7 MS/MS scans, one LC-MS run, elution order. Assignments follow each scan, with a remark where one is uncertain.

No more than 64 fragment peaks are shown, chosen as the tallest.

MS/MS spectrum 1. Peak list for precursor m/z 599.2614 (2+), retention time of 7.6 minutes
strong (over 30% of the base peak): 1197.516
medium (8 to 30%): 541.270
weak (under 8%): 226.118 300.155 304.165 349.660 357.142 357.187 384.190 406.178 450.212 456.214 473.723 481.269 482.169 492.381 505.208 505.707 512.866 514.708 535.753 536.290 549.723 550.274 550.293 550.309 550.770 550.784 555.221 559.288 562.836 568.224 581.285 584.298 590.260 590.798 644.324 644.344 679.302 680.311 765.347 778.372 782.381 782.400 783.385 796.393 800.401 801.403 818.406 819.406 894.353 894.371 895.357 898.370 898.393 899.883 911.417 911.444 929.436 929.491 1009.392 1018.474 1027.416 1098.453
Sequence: VAESS(ph)PKDER
Probability: 0.98
Error: +0.7 ppm
Protein's organism: Homo sapiens
Peak annotations:
304.165,y2 +ER
644.344,y5 +PKD
406.178,y6++ +S(ph)
898.370,y7 +S
1027.416,y8 +E
1098.453,y9 +A
549.723,y9++
300.155,b3 +VAE
894.353,b8
357.187,y6-H3PO4++
800.401,y7-H3PO4
929.436,y8-H3PO4
1009.392,y8-H2O
505.208,y8-H2O++
505.707,y8-NH3++
456.214,b5-H3PO4
796.393,b8-H3PO4
550.274,p-H3PO4++
590.260,p-H2O++
1197.516,p

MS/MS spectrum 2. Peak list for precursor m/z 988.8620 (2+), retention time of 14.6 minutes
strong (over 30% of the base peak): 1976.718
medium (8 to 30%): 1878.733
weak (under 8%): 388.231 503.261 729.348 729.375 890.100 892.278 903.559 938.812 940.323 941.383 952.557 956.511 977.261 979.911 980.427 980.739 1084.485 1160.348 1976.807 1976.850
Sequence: KAEDS(ph)DS(ph)EPEPEDNVR
Probability: 0.90
Error: +0.5 ppm
Protein's organism: Homo sapiens
Peak annotations:
388.231,y3 +NVR
503.261,y4 +D
729.348,y6 +PE
1084.485,y9 +EPE
1976.718,p

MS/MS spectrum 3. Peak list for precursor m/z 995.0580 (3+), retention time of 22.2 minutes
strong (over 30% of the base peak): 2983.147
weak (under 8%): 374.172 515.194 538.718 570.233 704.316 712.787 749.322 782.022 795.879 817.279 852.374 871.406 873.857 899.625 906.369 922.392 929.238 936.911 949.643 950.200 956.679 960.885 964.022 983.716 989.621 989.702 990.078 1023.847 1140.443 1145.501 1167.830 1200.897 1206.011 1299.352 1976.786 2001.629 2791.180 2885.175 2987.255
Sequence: MEIDES(ph)NAGSSKEEAGETS(ph)PADESGAPK
Probability: 0.25
Alternative assignments: MEIDESNAGSS(ph)KEEAGETS(ph)PADESGAPK 0.15; MEIDESNAGS(ph)SKEEAGETS(ph)PADESGAPK 0.15
The peaks do not settle the modification site.
Peak annotations (top candidate):
871.406,y9
570.233,y11++ +TS(ph)
374.172,b3 +MEI
873.857,b17-H3PO4++
2983.147,p

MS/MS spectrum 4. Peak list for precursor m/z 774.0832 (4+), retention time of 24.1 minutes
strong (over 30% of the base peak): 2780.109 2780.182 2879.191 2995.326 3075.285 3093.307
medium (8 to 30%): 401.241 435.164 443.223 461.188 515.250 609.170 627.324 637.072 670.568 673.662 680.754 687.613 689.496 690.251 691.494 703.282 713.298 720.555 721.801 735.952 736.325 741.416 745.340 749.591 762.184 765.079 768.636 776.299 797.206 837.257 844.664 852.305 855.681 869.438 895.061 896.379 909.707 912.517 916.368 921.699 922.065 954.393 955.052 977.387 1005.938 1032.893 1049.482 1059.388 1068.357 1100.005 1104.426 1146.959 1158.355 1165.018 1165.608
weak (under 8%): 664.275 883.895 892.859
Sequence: LTVSQGNTS(ph)VQQDKS(ph)DESDSSLSEVHR
Probability: 0.25
Alternative assignments: LTVSQGNTSVQQDKS(ph)DES(ph)DSSLSEVHR 0.20; LTVSQGNTS(ph)VQQDKSDES(ph)DSSLSEVHR 0.15; LTVSQGNTSVQQDKSDES(ph)DSS(ph)LSEVHR 0.05
The peaks do not settle the modification site.
Peak annotations (top candidate):
627.324,y5
515.250,y9++
1146.959,y19++
855.681,y22+++ +GNT
2780.109,y24 +SQ
2879.191,y25 +V
720.555,y25++++
401.241,b4
1049.482,b10-H2O
916.368,b16-NH3++
749.591,p-H3PO4++++
3093.307,p

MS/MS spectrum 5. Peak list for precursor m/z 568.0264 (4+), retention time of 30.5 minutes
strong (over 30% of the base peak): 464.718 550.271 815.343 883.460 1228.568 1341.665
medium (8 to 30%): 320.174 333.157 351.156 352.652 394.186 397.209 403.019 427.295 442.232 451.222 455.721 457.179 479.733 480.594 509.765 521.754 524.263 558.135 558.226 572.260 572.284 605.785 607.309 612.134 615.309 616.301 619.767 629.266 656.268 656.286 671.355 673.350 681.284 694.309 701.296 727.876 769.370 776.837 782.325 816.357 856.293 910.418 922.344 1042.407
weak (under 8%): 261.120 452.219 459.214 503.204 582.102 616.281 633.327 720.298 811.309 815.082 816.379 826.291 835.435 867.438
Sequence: YRHDENILESEPIVY(ph)RR
Probability: 0.99
Error: +3.4 ppm
Protein's organism: Homo sapiens
Peak annotations:
883.460,y6
442.232,y6++
550.271,y8++ +SE
1228.568,y9 +E
1341.665,y10 +L
727.876,y11++ +I
320.174,b2 +YR
572.260,b4 +HD
701.296,b5 +E
351.156,b5++
815.343,b6 +N
464.718,b7++ +I
656.286,y4-NH3
769.370,y5-NH3
605.785,y9-H2O++
910.418,b7-H2O

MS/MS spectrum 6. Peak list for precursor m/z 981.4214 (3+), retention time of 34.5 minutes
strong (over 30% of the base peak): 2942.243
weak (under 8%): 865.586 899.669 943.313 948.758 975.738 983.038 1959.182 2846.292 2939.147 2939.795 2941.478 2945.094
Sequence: SGGLQTPEC(cam)LSREGS(ph)PIPHDPEFGS(ph)K
Probability: 0.10
Alternative assignments: SGGLQT(ph)PEC(cam)LSREGS(ph)PIPHDPEFGSK 0.10; SGGLQT(ph)PEC(cam)LSREGSPIPHDPEFGS(ph)K 0.10; S(ph)GGLQTPEC(cam)LSREGS(ph)PIPHDPEFGSK 0.10
The peaks do not settle the modification site.
Peak annotations (top candidate):
948.758,p-H3PO4+++
975.738,p-NH3+++
2942.243,p

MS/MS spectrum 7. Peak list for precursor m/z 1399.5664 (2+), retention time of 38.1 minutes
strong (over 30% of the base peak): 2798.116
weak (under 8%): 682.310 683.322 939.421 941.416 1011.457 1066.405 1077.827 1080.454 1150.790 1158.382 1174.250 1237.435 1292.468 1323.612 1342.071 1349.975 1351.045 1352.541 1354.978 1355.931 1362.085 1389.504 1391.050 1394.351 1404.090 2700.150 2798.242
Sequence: EY(ph)EEDDILASDDPSSIEQYENTR
Probability: 0.30
Alternative assignments: EYEEDDILAS(ph)DDPSSIEQYENTR 0.25
The peaks do not settle the modification site.
Peak annotations (top candidate):
682.310,y5
939.421,y7 +EQ
1323.612,y11
1391.050,p-NH3++
2798.116,p

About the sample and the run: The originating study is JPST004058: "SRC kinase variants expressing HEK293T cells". Derived from Homo sapiens. Sample conditions: strain: HEK293T; material: cell lysate; extract: TiO2 phosphopeptide enrichment. The sample was digested using trypsin.